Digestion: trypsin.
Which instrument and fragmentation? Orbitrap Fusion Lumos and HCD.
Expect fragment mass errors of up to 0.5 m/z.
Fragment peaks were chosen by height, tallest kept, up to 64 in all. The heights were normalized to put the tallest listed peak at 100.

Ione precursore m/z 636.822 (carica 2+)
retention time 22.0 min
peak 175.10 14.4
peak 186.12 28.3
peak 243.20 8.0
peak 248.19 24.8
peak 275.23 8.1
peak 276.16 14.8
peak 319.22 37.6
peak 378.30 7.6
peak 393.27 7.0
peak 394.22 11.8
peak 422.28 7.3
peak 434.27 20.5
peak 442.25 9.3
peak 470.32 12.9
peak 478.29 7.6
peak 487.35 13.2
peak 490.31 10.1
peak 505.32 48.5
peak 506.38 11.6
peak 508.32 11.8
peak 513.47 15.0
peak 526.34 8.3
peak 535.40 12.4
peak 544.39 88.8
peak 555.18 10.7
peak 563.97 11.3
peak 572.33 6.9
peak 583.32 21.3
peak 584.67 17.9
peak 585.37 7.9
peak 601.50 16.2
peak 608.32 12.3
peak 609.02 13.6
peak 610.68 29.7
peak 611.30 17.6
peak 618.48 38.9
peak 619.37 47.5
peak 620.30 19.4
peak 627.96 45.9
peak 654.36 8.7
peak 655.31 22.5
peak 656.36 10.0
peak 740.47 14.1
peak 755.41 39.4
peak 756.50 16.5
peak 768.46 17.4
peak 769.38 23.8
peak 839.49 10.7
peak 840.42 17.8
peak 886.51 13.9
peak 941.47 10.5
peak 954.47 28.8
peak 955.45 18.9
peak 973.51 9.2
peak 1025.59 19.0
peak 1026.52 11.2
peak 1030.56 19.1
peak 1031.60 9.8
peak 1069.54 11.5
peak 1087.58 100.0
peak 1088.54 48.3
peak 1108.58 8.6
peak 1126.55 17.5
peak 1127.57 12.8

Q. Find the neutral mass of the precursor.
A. The expression (m/z − 1.00728) × 2 evaluates to 1271.629 Da.

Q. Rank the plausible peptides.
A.
1. GKGGSMHIADATK 99%

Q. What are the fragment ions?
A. 248.19 y2; 319.22 y3; 434.27 y4; 505.32 y5; 618.48 y6; 755.41 y7; 378.30 y7++; 886.51 y8; 973.51 y9; 1030.56 y10; 1087.58 y11; 544.39 y11++; 608.32 y12++; 186.12 b2; 243.20 b3; 655.31 b7; 768.46 b8; 839.49 b9; 954.47 b10; 1025.59 b11; 513.47 b11++; 1126.55 b12; 563.97 b12++; 1069.54 y11-H2O; 1108.58 b12-H2O; 490.31 a6; 487.35 y9++ or y5-H2O; 627.96 precursor-H2O++; 506.38 y5 isotope; 656.36 b7 isotope; 756.50 y7 isotope; 1026.52 b11 isotope; 1031.60 y10 isotope; 1088.54 y11 isotope; 1127.57 b12 isotope

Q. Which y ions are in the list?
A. y2, y3, y4, y5, y6, y7, y8, y9, y10, y11 and y12.